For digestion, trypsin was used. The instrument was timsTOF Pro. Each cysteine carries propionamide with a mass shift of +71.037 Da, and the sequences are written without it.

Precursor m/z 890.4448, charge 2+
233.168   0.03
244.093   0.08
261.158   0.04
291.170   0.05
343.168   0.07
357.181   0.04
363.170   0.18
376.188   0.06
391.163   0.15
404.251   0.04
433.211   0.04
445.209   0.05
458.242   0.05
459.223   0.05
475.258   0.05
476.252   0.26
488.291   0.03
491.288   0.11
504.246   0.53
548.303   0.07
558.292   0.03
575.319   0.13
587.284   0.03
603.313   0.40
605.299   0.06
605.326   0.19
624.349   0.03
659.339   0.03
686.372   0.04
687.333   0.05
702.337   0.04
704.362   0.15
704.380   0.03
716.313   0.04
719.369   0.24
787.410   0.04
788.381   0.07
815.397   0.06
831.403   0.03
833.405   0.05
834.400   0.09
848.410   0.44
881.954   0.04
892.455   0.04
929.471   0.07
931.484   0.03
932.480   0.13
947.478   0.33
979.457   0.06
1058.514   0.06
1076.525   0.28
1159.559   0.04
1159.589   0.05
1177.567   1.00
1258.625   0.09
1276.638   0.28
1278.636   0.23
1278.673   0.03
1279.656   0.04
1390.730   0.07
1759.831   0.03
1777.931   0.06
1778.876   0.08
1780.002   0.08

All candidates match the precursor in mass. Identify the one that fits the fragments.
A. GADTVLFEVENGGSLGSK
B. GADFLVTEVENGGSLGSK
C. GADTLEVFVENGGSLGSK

Answer: B

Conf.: 0.99
Annotation: 291.170: y3 +GSK | 404.251: y4 +L | 491.288: y5 +S | 548.303: y6 +G | 605.326: y7 +G | 719.369: y8 +N | 848.410: y9 +E | 947.478: y10 +V | 1076.525: y11 +E | 1177.567: y12 +T | 1276.638: y13 +V | 244.093: b3 +GAD | 391.163: b4 +F | 504.246: b5 +L | 603.313: b6 +V | 704.362: b7 +T | 833.405: b8 +E | 932.480: b9 +V | 702.337: y8-NH3 | 929.471: y10-H2O | 1058.514: y11-H2O | 1159.559: y12-H2O | 1258.625: y13-H2O | 815.397: b8-H2O | 476.252: a5 | 575.319: a6 | 261.158: int. FL | 376.188: int. DFL | 475.258: int. DFLV